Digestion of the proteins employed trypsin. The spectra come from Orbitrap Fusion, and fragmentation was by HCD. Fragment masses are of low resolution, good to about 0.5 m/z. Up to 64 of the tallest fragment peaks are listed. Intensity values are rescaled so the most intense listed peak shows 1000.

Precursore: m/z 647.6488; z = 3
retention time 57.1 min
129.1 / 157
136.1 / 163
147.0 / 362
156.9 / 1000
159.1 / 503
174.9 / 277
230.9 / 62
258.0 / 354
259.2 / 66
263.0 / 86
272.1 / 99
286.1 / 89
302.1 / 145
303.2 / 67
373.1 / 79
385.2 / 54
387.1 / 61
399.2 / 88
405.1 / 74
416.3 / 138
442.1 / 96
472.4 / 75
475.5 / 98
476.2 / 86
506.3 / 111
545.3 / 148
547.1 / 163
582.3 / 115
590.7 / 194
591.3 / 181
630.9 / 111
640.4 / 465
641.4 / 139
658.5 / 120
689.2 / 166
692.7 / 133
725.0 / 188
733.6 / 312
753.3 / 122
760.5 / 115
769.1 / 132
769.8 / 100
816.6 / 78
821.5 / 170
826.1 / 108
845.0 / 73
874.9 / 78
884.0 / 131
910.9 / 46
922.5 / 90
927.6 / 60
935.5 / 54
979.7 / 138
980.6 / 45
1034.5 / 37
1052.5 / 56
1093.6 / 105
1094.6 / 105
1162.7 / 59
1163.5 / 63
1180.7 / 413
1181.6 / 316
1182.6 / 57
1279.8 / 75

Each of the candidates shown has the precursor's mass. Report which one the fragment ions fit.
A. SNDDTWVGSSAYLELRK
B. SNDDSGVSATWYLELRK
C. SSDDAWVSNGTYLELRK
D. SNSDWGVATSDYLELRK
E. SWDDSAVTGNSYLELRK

C = SSDDAWVSNGTYLELRK.

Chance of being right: 99%
Assigned peaks:
| m/z | ion |
|---|---|
| 129.1 | y(1)-H2O |
| 136.1 | immonium Y |
| 147.0 | y(1) or a(2) |
| 159.1 | immonium W |
| 174.9 | b(2) |
| 272.1 | b(3)-H2O |
| 286.1 | y(2)-NH3 |
| 387.1 | b(4)-H2O |
| 399.2 | y(3)-NH3 |
| 405.1 | b(4) |
| 416.3 | y(3) |
| 545.3 | y(4) |
| 582.3 | y(10)-NH3++ or y(10)-H2O++ |
| 590.7 | y(10)++ |
| 640.4 | y(11)++ |
| 658.5 | y(5) |
| 733.6 | y(12)++ |
| 769.1 | y(13)++ |
| 821.5 | y(6) |
| 874.9 | y(15)-H2O++ |
| 884.0 | y(15)++ |
| 922.5 | y(7) |
| 927.6 | y(16)++ |
| 1093.6 | y(9) |
| 1162.7 | y(10)-H2O |
| 1180.7 | y(10) |
| 1181.6 | y(10) 13C |
| 1279.8 | y(11) |